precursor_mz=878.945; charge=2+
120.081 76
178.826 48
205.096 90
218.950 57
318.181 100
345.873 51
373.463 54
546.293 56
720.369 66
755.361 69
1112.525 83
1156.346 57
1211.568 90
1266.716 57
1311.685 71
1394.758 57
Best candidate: GFIEVVDELEHVQDK (90%)
Modifications: none; Monoisotopic mass: 1755.8679 Da; Share of listed intensity explained: 58%; Cleavages seen: 5 of 14; Observed mass: 1755.875 Da
Annotation: 755.361 (y6), 1112.525 (y9), 1211.568 (y10), 720.369 (y12++), 205.096 (b2), 318.181 (b3), 546.293 (b5), 120.081 (immonium F)

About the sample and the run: Biological source: Physcomitrium patens. The sample: material: protonema; treatment: low light; mixed genotypes: wild type background (plastid roGFP2 sensor line) and gr1 knockout. Proteins were digested with trypsin. Fragment spectra were generated by HCD and measured on Q Exactive.